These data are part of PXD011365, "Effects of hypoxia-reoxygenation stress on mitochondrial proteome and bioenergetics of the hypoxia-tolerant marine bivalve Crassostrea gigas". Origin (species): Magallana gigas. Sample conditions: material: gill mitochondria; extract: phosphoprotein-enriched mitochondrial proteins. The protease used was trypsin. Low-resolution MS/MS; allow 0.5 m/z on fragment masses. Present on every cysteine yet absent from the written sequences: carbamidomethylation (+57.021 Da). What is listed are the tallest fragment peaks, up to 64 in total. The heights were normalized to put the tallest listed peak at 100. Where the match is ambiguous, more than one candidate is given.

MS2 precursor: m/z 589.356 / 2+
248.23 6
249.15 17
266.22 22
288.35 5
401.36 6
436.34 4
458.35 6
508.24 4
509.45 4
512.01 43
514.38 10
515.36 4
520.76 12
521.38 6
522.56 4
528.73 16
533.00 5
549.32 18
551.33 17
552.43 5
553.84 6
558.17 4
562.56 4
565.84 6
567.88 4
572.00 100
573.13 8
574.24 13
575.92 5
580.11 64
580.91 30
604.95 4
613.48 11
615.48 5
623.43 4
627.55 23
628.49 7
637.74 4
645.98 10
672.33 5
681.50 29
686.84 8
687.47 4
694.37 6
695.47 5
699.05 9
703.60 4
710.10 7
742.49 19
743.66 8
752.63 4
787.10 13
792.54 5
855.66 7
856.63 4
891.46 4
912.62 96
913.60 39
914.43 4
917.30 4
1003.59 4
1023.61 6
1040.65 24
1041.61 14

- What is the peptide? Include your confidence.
  HQGLDIILIR, probability 99%

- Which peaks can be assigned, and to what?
  288.35 is y2 | 401.36 is y3 | 514.38 is y4 | 627.55 is y5 | 742.49 is y6 | 855.66 is y7 | 912.62 is y8 | 1040.65 is y9 | 520.76 is y9^2 | 266.22 is b2 | 436.34 is b4 | 551.33 is b5 | 1003.59 is b9 | 1023.61 is y9-NH3 | 512.01 is y9-H2O^2 | 248.23 is b2-H2O | 249.15 is b2-NH3 | 580.11 is parent-H2O^2 | 515.36 is y4 13C | 552.43 is b5 13C | 628.49 is y5 13C | 743.66 is y6 13C | 856.63 is y7 13C | 913.60 is y8 13C | 1041.61 is y9 13C

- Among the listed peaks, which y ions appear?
  y2, y3, y4, y5, y6, y7, y8 and y9.

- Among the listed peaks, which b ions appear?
  b2, b4, b5 and b9.